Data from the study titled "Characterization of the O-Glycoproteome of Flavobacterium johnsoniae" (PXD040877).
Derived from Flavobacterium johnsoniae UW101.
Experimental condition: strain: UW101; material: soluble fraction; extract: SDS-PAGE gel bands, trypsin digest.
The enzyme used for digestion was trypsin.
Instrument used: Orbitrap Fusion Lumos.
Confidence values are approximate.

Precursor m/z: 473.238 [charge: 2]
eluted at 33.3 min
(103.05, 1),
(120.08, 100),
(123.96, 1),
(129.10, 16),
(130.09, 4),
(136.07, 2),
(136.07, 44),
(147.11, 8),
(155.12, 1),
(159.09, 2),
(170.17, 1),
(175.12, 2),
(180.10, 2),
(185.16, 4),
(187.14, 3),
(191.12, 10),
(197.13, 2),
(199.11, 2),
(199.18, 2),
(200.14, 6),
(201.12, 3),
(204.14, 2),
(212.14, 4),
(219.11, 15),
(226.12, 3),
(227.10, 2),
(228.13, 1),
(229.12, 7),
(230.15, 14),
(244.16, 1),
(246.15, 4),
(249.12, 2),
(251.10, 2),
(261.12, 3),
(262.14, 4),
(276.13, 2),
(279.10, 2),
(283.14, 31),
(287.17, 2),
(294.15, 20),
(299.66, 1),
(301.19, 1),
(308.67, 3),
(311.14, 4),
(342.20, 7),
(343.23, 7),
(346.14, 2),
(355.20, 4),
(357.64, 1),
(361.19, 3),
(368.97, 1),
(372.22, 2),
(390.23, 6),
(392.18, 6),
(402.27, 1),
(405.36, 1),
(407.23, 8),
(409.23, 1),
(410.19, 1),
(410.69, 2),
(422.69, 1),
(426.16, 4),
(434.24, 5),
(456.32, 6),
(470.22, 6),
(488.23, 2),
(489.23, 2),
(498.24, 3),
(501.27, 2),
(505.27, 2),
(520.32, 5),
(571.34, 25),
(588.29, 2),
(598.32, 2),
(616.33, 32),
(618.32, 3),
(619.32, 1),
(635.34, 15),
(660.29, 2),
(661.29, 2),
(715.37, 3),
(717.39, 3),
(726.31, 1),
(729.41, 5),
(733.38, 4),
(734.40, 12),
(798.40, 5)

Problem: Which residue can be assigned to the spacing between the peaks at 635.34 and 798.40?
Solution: They sit 163.06 apart, and that matches tyrosine (Y) (residue mass 163.06).

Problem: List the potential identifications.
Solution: FYDLLM(ox)K
Conf.: 99%
Runners-up: none

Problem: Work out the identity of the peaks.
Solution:
mz,ion
147.11,y1
294.15,y2
407.23,y3
520.32,y4
635.34,y5
798.40,y6
311.14,b2
426.16,b3
129.10,y1-H2O
130.09,y1-NH3
230.15,y2-CH4SO
276.13,y2-H2O
343.23,y3-CH4SO
456.32,y4-CH4SO
571.34,y5-CH4SO
734.40,y6-CH4SO
283.14,a2
201.12,int DL-CO
229.12,int DL
251.10,int YD-CO
261.12,int LM(ox)
279.10,int YD
342.20,int DLL
392.18,int YDL
489.23,int DLLM(ox)
120.08,Imm-F
136.07,Imm-Y

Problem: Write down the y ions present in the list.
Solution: y1, y2, y3, y4, y5 and y6.

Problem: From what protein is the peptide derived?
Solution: Hypothetical lipoprotein (Fjoh_1918, A5FIL2), residues 143 to 149.

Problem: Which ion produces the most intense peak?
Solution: For m/z 120.08, the assignment is Imm-F: the immonium ion of phenylalanine.